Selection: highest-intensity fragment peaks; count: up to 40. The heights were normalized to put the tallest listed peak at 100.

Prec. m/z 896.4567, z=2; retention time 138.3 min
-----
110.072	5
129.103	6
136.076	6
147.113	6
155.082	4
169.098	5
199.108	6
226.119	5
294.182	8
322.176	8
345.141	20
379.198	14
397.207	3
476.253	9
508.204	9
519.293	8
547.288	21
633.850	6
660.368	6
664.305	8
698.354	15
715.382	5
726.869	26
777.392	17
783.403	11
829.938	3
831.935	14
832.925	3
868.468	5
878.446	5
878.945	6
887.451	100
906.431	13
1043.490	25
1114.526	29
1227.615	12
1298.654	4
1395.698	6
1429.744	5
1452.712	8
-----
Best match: EPLGPALAHELRYPGGD
Match confidence: very high
PTMs: none | Calculated mass: 1790.8951 Da | Mass error: +2.1 ppm | From protein: Methanethiol oxidase (SELENBP1, Q13228) | Protein positions: 449-465 | Species: Homo sapiens | Measured neutral mass: 1790.899 Da | Stretches of unproven order: P14-G16
Annotation: 345.14 (y4), 508.20 (y5), 664.31 (y6), 777.39 (y7), 906.43 (y8), 1043.49 (y9), 1114.53 (y10), 1227.62 (y11), 1298.65 (y12), 1395.70 (y13), 698.35 (y13^2+), 1452.71 (y14), 726.87 (y14^2+), 783.40 (y15^2+), 831.94 (y16^2+), 397.21 (b4), 829.94 (b16^2+), 322.18 (b3-18), 379.20 (b4-18), 476.25 (b5-18), 547.29 (b6-18), 660.37 (b7-18), 868.47 (b9-18), 633.85 (b12-18^2+), 1429.74 (b13-18), 715.38 (b13-18^2+), 199.11 (a2), 887.45 (prec-18^2+), 155.08 (GP internal), 169.10 (PA internal), 226.12 (GPA internal), 110.07 (imm. H), 136.08 (imm. Y)

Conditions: The sample under study is from Homo sapiens. Peptides were fragmented with HCD.